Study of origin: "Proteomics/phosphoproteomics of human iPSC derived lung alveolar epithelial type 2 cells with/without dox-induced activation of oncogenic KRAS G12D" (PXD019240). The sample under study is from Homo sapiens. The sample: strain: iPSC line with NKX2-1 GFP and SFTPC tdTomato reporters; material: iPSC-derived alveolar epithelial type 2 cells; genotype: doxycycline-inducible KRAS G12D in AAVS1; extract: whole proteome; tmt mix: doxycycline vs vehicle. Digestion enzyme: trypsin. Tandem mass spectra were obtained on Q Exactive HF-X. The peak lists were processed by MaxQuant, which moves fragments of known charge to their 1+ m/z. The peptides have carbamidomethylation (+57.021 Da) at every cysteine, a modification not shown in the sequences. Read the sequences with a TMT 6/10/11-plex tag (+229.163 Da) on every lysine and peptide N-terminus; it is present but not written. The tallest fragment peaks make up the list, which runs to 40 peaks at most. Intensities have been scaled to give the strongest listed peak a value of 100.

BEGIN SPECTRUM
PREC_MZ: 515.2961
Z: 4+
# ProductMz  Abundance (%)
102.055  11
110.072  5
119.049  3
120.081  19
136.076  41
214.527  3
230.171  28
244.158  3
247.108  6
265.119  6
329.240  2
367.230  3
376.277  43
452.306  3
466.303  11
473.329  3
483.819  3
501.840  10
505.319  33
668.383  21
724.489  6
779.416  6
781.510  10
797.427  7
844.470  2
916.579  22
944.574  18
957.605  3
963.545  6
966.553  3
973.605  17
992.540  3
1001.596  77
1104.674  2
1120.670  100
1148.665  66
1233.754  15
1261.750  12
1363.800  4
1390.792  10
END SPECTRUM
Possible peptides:
  HKGYGFIEYEK - very high, 99%
Elemental formula: C89[13C]12H151N18[15N]3O24 | Mass error: -0.1 ppm | Cleavages seen: 10 of 10 | Neutral mass: 2057.155 Da
Fragment matches: 376.277 is y1; 505.319 is y2; 668.383 is y3; 797.427 is y4; 367.230 is b1; 724.489 is b2; 781.510 is b3; 944.574 is b4; 1001.596 is b5; 1148.665 is b6; 1261.750 is b7; 1390.792 is b8; 244.158 is y2-18^2+; 779.416 is y4-18; 916.579 is a4; 973.605 is a5; 1120.670 is a6; 1233.754 is a7; 102.055 is imm. E; 110.072 is imm. H; 120.081 is imm. F; 136.076 is imm. Y; 230.171 is cleaved tag